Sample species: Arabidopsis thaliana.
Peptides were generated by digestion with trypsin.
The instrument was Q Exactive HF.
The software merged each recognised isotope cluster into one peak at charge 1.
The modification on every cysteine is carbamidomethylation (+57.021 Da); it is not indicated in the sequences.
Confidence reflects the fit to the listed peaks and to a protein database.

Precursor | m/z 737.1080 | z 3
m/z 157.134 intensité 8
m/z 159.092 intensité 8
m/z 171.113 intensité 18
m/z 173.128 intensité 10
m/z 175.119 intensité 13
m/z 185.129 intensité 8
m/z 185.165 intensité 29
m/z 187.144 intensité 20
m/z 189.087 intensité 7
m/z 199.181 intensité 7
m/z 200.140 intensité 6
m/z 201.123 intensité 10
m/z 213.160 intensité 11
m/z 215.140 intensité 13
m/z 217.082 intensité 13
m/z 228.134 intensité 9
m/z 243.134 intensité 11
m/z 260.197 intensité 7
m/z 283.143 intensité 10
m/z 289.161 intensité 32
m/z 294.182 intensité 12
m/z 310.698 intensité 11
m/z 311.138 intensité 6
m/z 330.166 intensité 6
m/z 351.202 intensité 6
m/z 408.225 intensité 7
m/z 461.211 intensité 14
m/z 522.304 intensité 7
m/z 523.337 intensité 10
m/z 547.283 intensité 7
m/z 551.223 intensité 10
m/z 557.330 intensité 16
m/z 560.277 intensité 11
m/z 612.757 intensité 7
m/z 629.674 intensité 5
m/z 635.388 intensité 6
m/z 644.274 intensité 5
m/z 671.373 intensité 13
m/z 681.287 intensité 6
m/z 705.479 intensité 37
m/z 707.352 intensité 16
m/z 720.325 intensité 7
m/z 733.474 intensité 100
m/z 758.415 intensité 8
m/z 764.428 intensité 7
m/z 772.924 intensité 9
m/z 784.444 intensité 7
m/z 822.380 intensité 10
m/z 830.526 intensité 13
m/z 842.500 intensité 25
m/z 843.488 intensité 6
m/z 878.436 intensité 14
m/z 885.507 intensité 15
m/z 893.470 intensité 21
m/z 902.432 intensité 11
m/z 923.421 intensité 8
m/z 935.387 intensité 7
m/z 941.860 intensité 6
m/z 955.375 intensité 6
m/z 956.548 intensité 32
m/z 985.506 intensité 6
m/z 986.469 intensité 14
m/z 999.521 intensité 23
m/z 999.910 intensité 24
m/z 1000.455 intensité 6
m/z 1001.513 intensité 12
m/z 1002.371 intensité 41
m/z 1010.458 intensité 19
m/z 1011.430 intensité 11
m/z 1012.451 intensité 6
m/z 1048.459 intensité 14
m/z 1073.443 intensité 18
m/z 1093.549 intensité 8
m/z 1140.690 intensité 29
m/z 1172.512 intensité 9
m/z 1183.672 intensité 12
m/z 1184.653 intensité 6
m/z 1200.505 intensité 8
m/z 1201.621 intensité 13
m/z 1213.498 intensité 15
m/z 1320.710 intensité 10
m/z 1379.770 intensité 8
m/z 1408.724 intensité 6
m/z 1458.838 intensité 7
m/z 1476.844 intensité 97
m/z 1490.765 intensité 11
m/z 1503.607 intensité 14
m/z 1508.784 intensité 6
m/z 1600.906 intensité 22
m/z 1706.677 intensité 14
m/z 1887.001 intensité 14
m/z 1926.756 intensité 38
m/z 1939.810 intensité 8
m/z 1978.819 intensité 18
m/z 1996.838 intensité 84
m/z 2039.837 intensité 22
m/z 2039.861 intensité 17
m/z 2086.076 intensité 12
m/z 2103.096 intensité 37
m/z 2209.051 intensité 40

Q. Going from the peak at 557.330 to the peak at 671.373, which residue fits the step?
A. The interval measures 114.043 and matches asparagine (N), residue mass 114.043.

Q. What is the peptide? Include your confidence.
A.
1) RPLGVPIPPVGGIATLNPAELK (prob. 0.99)

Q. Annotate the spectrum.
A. y2 at 260.197, y5 at 557.330, y6 at 671.373, y8 at 885.507, y9 at 956.548, y12 at 1183.672, y15 at 1476.844, b5 at 523.337, b6(2+) at 310.698, b7 at 733.474, b8 at 830.526, b12 at 1140.690, y15-H2O at 1458.838, b3-H2O(2+) at 175.119, a7 at 705.479, int(GGI) at 228.134, int(NPA) at 283.143, int(PPV) at 294.182, int(PPVG) at 351.202, int(PPVGG) at 408.225

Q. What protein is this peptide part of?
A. Uncharacterized protein (C24_LOCUS7997, A0A5S9WZ03), residues 3773 to 3794; number of other genes with the same peptide: 3.

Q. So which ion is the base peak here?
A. That peak, m/z 733.474, is b7: the first 7 residues (RPLGVPI), charge 1+.

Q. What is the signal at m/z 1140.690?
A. The signal at m/z 1140.690 is annotated b12: the first 12 residues (RPLGVPIPPVGG), charge 1+.

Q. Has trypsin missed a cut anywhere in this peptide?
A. No missed cleavages.